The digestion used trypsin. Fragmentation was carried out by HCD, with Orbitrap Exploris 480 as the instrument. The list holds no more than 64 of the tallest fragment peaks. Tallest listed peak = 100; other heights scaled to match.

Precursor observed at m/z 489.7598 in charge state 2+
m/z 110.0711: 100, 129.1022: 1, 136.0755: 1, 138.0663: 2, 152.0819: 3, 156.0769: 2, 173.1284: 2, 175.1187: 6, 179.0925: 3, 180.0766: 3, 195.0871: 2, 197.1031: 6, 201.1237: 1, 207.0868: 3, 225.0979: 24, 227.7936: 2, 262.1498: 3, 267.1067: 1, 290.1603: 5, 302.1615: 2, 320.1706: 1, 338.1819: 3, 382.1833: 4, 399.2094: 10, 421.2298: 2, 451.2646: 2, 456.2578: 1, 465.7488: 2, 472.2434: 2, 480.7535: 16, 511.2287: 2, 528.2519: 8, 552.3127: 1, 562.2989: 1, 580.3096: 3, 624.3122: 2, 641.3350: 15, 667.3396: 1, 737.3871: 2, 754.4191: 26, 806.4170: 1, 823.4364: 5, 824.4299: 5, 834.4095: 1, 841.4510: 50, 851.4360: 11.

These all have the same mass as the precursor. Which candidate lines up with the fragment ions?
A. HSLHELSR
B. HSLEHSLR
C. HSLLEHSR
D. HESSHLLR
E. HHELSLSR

C
b and y ions that find a matching peak: 8 for A, 7 for B, 12 for C, 4 for D and 4 for E.

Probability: 0.99
Fragment annotation:
immonium H 110.0711
internal-SL-CO 173.1284
y1 175.1187
a2 197.1031
internal-SL 201.1237
b2-H2O 207.0868
b2 225.0979
y2 262.1498
internal-EH 267.1067
b3-H2O 320.1706
b3 338.1819
y3-NH3 382.1833
y3 399.2094
y7++ 421.2298
b4 451.2646
precursor-H2O++ 480.7535
y4-NH3 511.2287
y4 528.2519
a5 552.3127
b5-H2O 562.2989
b5 580.3096
y5-NH3 624.3122
y5 641.3350
y6-NH3 737.3871
y6 754.4191
y7-H2O 823.4364
y7-NH3 824.4299
y7 841.4510